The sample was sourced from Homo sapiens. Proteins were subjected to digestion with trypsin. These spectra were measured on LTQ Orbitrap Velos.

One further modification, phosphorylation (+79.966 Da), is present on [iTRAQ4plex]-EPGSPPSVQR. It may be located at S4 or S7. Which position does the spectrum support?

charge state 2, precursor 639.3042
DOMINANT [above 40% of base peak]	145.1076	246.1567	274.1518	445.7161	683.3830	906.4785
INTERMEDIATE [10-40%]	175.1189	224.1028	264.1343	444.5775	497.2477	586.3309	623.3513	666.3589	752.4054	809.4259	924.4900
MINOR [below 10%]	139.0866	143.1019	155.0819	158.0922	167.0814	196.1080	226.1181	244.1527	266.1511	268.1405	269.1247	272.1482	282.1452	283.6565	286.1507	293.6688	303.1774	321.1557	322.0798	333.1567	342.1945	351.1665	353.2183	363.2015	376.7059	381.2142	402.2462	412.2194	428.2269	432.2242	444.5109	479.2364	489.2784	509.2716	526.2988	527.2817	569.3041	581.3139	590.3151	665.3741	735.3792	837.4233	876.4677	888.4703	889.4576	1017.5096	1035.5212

S4 is the site: [iTRAQ4plex]-EPGS[Phospho]PPSVQR. There is a fit between y4 at 489.2784, y5 at 586.3309 and y6 at 683.3830 and S4, and none between y4 at 489.2784, y5 at 586.3309 and y6 at 683.3830 and S7.

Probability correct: 99%
Fragment annotation:
- 145.1076: cleaved tag
- 155.0819: internal-PG
- 158.0922: y1-NH3
- 175.1189: y1
- 246.1567: a1
- 264.1343: internal-PPS-H2O
- 274.1518: b1
- 282.1452: internal-PPS
- 286.1507: y2-NH3
- 293.6688: y5^2
- 303.1774: y2
- 322.0798: internal-PGS[Phospho]
- 342.1945: y6^2
- 376.7059: y7-H3PO4^2
- 381.2142: internal-PPSV
- 402.2462: y3
- 412.2194: internal-PSVQ
- 428.2269: b3
- 489.2784: y4
- 497.2477: b4-H3PO4
- 509.2716: internal-PPSVQ
- 569.3041: y5-NH3
- 586.3309: y5
- 590.3151: parent-H3PO4^2
- 665.3741: y6-H2O
- 666.3589: y6-NH3
- 683.3830: y6
- 752.4054: y7-H3PO4
- 809.4259: y8-H3PO4
- 906.4785: y9-H3PO4